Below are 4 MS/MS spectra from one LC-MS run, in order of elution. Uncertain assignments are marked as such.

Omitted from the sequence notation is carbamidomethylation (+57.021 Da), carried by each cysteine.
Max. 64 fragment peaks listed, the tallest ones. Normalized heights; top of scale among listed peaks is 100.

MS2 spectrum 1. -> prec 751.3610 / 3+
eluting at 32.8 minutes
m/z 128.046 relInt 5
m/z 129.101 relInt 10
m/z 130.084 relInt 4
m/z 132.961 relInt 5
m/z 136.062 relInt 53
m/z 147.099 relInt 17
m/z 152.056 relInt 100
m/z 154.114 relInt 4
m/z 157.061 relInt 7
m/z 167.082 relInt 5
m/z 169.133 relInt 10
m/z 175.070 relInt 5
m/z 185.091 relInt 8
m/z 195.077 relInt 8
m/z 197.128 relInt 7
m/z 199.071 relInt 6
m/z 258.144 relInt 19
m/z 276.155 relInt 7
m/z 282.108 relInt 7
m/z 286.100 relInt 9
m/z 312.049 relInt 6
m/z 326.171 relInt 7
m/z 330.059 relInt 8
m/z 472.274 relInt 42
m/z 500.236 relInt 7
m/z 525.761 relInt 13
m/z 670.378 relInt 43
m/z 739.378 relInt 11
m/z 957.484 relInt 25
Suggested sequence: SSEPVKETVQTTQS(+79.97)PTPVEK
Match confidence: leaning
Close rivals: SSEPVKETVQTT(+79.97)QSPTPVEK (doubtful); SSEPVKETVQT(+79.97)TQSPTPVEK (doubtful)
Taxon: Homo sapiens
Identified fragments, taking the likeliest candidate:
m/z 128.046 relInt 5 ann ?
m/z 129.101 relInt 10 ann y1-H2O+
m/z 130.084 relInt 4 ann y1-NH3+
m/z 132.961 relInt 5 ann ?
m/z 136.062 relInt 53 ann ?
m/z 147.099 relInt 17 ann ?
m/z 152.056 relInt 100 ann ?
m/z 154.114 relInt 4 ann ?
m/z 157.061 relInt 7 ann b2-H2O+
m/z 167.082 relInt 5 ann ?
m/z 169.133 relInt 10 ann ?
m/z 175.070 relInt 5 ann b2+
m/z 185.091 relInt 8 ann ?
m/z 195.077 relInt 8 ann ?
m/z 197.128 relInt 7 ann ?
m/z 199.071 relInt 6 ann ?
m/z 258.144 relInt 19 ann y2-H2O+
m/z 276.155 relInt 7 ann y2+
m/z 282.108 relInt 7 ann ?
m/z 286.100 relInt 9 ann b3-H2O+
m/z 312.049 relInt 6 ann ?
m/z 326.171 relInt 7 ann int(EPV)
m/z 330.059 relInt 8 ann ?
m/z 472.274 relInt 42 ann y4+
m/z 500.236 relInt 7 ann b5+
m/z 525.761 relInt 13 ann ?
m/z 670.378 relInt 43 ann y6+
m/z 739.378 relInt 11 ann ?
m/z 957.484 relInt 25 ann b9+

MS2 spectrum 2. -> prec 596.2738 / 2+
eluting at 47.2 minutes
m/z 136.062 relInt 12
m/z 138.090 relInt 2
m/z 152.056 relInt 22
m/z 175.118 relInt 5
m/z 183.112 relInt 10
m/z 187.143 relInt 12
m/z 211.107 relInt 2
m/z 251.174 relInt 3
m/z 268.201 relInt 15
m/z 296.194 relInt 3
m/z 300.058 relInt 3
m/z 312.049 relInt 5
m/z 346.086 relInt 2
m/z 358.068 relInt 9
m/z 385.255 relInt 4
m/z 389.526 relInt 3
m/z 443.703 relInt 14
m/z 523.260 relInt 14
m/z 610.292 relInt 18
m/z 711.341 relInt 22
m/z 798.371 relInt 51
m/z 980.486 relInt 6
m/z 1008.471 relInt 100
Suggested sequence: IS(+79.97)ISTSGGSFR
Match confidence: confident
Close rivals: none close
Taxon: Homo sapiens
Identified fragments:
m/z 136.062 relInt 12 ann ?
m/z 138.090 relInt 2 ann ?
m/z 152.056 relInt 22 ann ?
m/z 175.118 relInt 5 ann y1+
m/z 183.112 relInt 10 ann b2-H3PO4+
m/z 187.143 relInt 12 ann ?
m/z 211.107 relInt 2 ann ?
m/z 251.174 relInt 3 ann ?
m/z 268.201 relInt 15 ann ?
m/z 296.194 relInt 3 ann b3-H3PO4+
m/z 300.058 relInt 3 ann ?
m/z 312.049 relInt 5 ann ?
m/z 346.086 relInt 2 ann ?
m/z 358.068 relInt 9 ann ?
m/z 385.255 relInt 4 ann ?
m/z 389.526 relInt 3 ann ?
m/z 443.703 relInt 14 ann ?
m/z 523.260 relInt 14 ann y5+
m/z 610.292 relInt 18 ann y6+
m/z 711.341 relInt 22 ann y7+
m/z 798.371 relInt 51 ann y8+
m/z 980.486 relInt 6 ann ?
m/z 1008.471 relInt 100 ann ?

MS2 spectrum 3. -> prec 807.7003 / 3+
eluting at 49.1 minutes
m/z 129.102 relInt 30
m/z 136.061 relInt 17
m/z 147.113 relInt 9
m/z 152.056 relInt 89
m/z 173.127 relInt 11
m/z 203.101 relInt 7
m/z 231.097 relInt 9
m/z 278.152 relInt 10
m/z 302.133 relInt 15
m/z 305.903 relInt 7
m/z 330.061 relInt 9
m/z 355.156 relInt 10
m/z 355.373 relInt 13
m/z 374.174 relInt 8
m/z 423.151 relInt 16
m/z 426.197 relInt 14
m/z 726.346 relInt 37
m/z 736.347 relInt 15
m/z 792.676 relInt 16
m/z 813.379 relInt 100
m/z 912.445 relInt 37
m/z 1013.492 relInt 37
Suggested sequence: AATEALGEKS(+79.97)PDSATVSGYDIMK
Match confidence: tentative
Close rivals: AAT(+79.97)EALGEKSPDSATVSGYDIMK (doubtful); AATEALGEKSPDS(+79.97)ATVSGYDIMK (doubtful)
Taxon: Homo sapiens
Identified fragments, taking the likeliest candidate:
m/z 129.102 relInt 30 ann y1-H2O+
m/z 136.061 relInt 17 ann ?
m/z 147.113 relInt 9 ann y1+
m/z 152.056 relInt 89 ann ?
m/z 173.127 relInt 11 ann ?
m/z 203.101 relInt 7 ann int(TE-CO)
m/z 231.097 relInt 9 ann int(TE)
m/z 278.152 relInt 10 ann y2+
m/z 302.133 relInt 15 ann int(ATE)
m/z 305.903 relInt 7 ann ?
m/z 330.061 relInt 9 ann ?
m/z 355.156 relInt 10 ann b4-H2O+
m/z 355.373 relInt 13 ann ?
m/z 374.174 relInt 8 ann ?
m/z 423.151 relInt 16 ann int(SGYD)
m/z 426.197 relInt 14 ann b5-H2O+
m/z 726.346 relInt 37 ann y6+
m/z 736.347 relInt 15 ann ?
m/z 792.676 relInt 16 ann ?
m/z 813.379 relInt 100 ann y7+
m/z 912.445 relInt 37 ann y8+
m/z 1013.492 relInt 37 ann y9+

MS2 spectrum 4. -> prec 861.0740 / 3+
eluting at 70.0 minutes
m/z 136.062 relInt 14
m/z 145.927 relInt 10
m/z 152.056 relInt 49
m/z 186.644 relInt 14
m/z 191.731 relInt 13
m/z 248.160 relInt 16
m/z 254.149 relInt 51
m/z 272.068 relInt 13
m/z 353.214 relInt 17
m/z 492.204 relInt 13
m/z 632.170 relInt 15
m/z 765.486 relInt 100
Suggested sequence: AS(+79.97)LVALPEQTASEEET(+79.97)PPPLLTK
Match confidence: doubtful
Close rivals: AS(+79.97)LVALPEQTAS(+79.97)EEETPPPLLTK (doubtful); AS(+79.97)LVALPEQT(+79.97)ASEEETPPPLLTK (doubtful)
Identified fragments, taking the likeliest candidate:
m/z 136.062 relInt 14 ann ?
m/z 145.927 relInt 10 ann ?
m/z 152.056 relInt 49 ann ?
m/z 186.644 relInt 14 ann ?
m/z 191.731 relInt 13 ann ?
m/z 248.160 relInt 16 ann y2+
m/z 254.149 relInt 51 ann b3-H3PO4+
m/z 272.068 relInt 13 ann ?
m/z 353.214 relInt 17 ann b4-H3PO4+
m/z 492.204 relInt 13 ann ?
m/z 632.170 relInt 15 ann ?
m/z 765.486 relInt 100 ann y7+

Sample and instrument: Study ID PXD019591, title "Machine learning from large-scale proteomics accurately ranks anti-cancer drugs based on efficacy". Sampled organism(s): Homo sapiens. Proteins were digested with trypsin. Measured on Q Exactive Plus.